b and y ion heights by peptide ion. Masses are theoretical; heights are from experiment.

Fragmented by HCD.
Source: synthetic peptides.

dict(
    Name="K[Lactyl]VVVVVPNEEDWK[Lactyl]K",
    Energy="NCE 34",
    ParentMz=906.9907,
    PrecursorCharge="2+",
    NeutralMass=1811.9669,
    mz_values=np.array([147.113,300.192,347.229,399.260,498.329,533.308,559.262,597.397,648.335,696.465,777.378,906.420,1020.463,1117.516,1216.584,1315.653,1414.721,1513.790,1612.858]),
    intensity_values=np.array([2,63,10,73,37,16,2,17,10,2,8,8,4,100,32,21,18,17,1]),
    label=["y1","b2","y2","b3","b4","y3","y8++","b5","y4","b6","y5","y6","y7","y8","y9","y10","y11","y12","y13"]
)

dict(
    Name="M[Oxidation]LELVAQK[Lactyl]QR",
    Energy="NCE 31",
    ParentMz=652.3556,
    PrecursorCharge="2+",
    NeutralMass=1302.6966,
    mz_values=np.array([175.119,261.127,303.178,390.169,401.233,501.270,503.253,503.294,631.352,673.359,702.389,801.458,914.542,1043.584,1156.668]),
    intensity_values=np.array([55,73,14,54,4,1,13,13,36,7,100,46,69,64,5]),
    label=["y1","b2","y2","b3","y6++","b8++","b4","y3","y4","b6","y5","y6","y7","y8","y9"]
)

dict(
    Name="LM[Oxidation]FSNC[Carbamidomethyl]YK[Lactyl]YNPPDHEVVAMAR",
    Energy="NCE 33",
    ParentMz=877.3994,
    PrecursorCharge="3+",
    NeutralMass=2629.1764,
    mz_values=np.array([175.119,261.127,514.253,547.302,562.779,611.306,646.370,849.917,912.472,1027.499,1124.552,1221.604,1335.647,1498.711]),
    intensity_values=np.array([70,31,9,9,13,100,15,17,21,14,33,97,26,20]),
    label=["y1","b2","y9++","y5","y10++","y11++","y6","y14++","y8","y9","y10","y11","y12","y13"]
)

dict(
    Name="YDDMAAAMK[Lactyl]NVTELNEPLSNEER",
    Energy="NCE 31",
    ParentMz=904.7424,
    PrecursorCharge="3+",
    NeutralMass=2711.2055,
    mz_values=np.array([175.119,274.127,279.098,304.162,394.124,422.712,433.204,525.165,535.220,544.254,547.247,596.202,634.279,667.239,692.300,738.276,747.363,813.363,844.416,869.317,973.458,1069.433,1087.501,1094.531,1200.585,1269.554,1275.078,1282.544,1329.628,1383.592,1430.676,1512.635,1529.744,1843.903,1974.944]),
    intensity_values=np.array([31,4,6,8,36,31,6,6,2,1,14,7,27,8,3,10,13,1,100,6,16,3,33,1,9,1,1,7,10,1,12,1,3,1,1]),
    label=["y1","y4++","b2","y2","b3","y7++","y3","b4","b9++","y9++","y4","b5","y5","b6","b12++","b7","y6","b14++","y7","b8","y8","b9","y9","y19++","y10","b22++","y22++","b11","y11","b12","y12","b13","y13","y15","y16"]
)

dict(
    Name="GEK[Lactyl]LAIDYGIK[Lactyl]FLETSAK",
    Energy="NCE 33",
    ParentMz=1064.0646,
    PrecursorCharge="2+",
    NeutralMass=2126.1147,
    mz_values=np.array([147.113,187.071,218.150,305.182,387.187,406.230,500.271,535.272,571.309,648.356,684.393,795.425,962.483,995.541,1108.625,1165.646,1328.710,1443.737,1556.821,1627.858,1740.942]),
    intensity_values=np.array([10,6,8,23,100,16,12,15,20,15,4,24,3,22,5,24,18,26,24,20,5]),
    label=["y1","b2","y2","y3","b3","y4","b4","y5","b5","y6","b6","y7","b8","y8","y9","y10","y11","y12","y13","y14","y15"]
)

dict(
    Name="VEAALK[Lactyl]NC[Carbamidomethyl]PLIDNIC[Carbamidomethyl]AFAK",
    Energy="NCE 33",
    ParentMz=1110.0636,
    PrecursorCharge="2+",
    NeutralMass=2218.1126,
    mz_values=np.array([147.113,218.150,229.118,300.155,365.218,371.193,436.255,484.277,582.808,584.805,798.436,1168.603,1535.734]),
    intensity_values=np.array([80,31,67,100,27,70,24,18,9,28,9,93,13]),
    label=["y1","y2","b2","b3","y3","b4","y4","b5","y10++","b10++","b7","b10","y13"]
)

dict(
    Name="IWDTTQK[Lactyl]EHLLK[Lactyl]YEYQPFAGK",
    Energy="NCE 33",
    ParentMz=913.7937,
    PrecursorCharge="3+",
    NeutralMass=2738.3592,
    mz_values=np.array([147.113,204.134,275.171,300.171,415.198,422.240,519.293,647.351,708.364,810.414,833.435,897.957,939.457,998.015,1102.520,1112.568,1163.092,1211.569,1220.605,1302.636,1313.645,1324.653,1415.721,1437.737,1528.805,1665.864]),
    intensity_values=np.array([11,18,26,25,12,7,100,4,2,16,3,3,10,3,20,6,7,6,13,11,5,7,9,4,4,3]),
    label=["y1","y2","y3","b2","b3","y4","y5","y6","y11++","y7","y13++","y14++","y8","y15++","y9","y17++","y18++","b9","y19++","y10","y20++","b10","y11","b11","y12","y13"]
)

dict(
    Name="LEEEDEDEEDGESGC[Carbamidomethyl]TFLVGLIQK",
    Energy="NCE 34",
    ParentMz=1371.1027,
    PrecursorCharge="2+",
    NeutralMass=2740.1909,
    mz_values=np.array([147.113,243.134,275.171,372.177,388.255,501.219,501.340,558.361,616.246,657.429,745.289,770.513,860.316,917.582,1018.630,1178.660,1235.682,1322.714,1451.756,1508.778,1623.805,1752.847]),
    intensity_values=np.array([11,47,34,17,31,6,13,100,9,43,5,19,8,11,8,3,9,12,3,9,6,3]),
    label=["y1","b2","y2","b3","y3","b4","y4","y5","b5","y6","b6","y7","b7","y8","y9","y10","y11","y12","y13","y14","y15","y16"]
)

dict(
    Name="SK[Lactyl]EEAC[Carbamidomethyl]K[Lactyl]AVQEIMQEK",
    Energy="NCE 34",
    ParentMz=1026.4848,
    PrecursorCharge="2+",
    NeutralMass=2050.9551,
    mz_values=np.array([147.113,276.155,288.155,404.214,417.198,535.254,546.241,617.278,648.339,777.381,888.911,905.440,1004.508,1075.545,1275.661]),
    intensity_values=np.array([42,20,100,21,60,65,26,14,28,30,9,48,37,59,30]),
    label=["y1","y2","b2","y3","b3","y4","b4","b5","y5","y6","b14++","y7","y8","y9","y10"]
)